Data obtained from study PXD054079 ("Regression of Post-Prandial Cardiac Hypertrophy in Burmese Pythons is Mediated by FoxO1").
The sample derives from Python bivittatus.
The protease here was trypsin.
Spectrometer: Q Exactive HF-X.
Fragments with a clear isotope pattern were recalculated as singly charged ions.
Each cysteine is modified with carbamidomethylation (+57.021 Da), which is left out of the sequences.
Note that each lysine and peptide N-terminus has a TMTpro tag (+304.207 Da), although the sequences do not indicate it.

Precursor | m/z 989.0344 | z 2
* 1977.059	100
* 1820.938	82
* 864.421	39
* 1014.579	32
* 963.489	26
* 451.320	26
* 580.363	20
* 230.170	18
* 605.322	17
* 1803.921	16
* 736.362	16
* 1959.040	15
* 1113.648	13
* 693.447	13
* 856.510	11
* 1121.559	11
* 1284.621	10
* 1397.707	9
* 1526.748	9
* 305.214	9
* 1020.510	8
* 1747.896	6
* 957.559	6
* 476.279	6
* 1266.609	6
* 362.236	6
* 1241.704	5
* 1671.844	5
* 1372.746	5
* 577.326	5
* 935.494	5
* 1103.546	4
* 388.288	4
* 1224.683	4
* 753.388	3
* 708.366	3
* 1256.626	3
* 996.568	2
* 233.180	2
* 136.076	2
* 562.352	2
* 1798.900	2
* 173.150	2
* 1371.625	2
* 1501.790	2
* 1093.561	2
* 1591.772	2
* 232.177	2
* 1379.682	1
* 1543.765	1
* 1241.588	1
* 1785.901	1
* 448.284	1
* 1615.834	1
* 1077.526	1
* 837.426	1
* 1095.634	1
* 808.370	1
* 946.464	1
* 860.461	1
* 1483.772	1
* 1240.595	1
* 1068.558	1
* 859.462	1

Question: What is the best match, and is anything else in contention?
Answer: GNEMQVGTYIEK
Confidence: 0.99

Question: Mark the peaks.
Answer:
136.076,Y immonium
305.214,tag ion
362.236,b1
448.284,a2
451.320,y1
476.279,b2
562.352,y2-H2O
577.326,a3
580.363,y2
605.322,b3
693.447,y3
708.366,a4
736.362,b4
856.510,y4
864.421,b5
935.494,a6
946.464,b6-NH3
957.559,y5
963.489,b6
996.568,y6-H2O
1014.579,y6
1020.510,b7
1093.561,a8
1095.634,y7-H2O
1103.546,b8-H2O
1113.648,y7
1121.559,b8
1224.683,y8-NH3
1241.704,y8
1256.626,a9
1266.609,b9-H2O
1284.621,b9
1372.746,y9
1397.707,b10
1483.772,y10-H2O
1501.790,y10
1526.748,b11
1615.834,y11
1977.059,precursor

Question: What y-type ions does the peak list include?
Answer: y1, y2, y3, y4, y5, y6, y7, y8, y9, y10 and y11.

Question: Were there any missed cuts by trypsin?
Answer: No, none.